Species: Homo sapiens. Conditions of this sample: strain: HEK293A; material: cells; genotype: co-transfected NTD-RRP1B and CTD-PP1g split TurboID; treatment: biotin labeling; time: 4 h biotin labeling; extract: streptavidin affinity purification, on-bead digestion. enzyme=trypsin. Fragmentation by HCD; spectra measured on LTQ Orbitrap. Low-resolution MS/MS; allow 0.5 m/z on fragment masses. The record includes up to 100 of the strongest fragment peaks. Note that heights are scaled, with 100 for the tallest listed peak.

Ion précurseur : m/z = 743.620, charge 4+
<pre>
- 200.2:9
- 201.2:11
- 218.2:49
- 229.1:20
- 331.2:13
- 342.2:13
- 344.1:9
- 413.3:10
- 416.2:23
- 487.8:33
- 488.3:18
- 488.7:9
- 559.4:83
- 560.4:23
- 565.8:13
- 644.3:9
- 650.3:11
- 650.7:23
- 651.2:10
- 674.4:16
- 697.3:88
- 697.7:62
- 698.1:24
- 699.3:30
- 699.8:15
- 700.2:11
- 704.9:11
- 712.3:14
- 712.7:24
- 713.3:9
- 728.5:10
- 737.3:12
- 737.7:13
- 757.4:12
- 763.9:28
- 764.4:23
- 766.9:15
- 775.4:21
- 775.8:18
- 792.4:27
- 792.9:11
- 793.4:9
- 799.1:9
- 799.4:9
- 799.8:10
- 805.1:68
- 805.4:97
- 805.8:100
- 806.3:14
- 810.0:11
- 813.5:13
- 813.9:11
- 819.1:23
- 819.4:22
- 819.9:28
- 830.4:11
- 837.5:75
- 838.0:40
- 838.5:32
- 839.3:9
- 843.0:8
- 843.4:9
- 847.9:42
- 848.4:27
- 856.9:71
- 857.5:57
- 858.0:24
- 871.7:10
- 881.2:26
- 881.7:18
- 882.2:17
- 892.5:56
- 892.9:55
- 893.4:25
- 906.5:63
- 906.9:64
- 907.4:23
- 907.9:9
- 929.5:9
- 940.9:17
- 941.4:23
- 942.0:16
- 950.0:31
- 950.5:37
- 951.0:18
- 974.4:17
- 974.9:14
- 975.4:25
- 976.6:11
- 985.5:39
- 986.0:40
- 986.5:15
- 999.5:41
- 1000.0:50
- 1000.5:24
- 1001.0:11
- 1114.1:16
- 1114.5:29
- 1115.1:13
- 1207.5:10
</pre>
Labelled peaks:
  218.2 y_2 +AK
  331.2 y_3 +I
  559.4 y_5 +PM
  674.4 y_6 +D
  837.5 y_7 +Y
  974.4 y_8 +H
  487.8 y_8²⁺
  792.4 b_15²⁺
  856.9 b_16²⁺ +E
  906.9 b_17²⁺ +V
  950.0 b_18²⁺ +S
  1000.0 b_19²⁺ +V
  805.4 b_22³⁺ +HYD
  200.2 y_2-H2O
  201.2 y_2-NH3
  819.4 y_7-H2O
  560.4 y_5 iso1
Assignment: ADPSTRIETGVRQGDEVSVHYDPMIAK, 0.99
PTMs: none
Formula: C126H203N37O44S
Residues the ladder does not order: A1-D15, P23-M24, A26-K27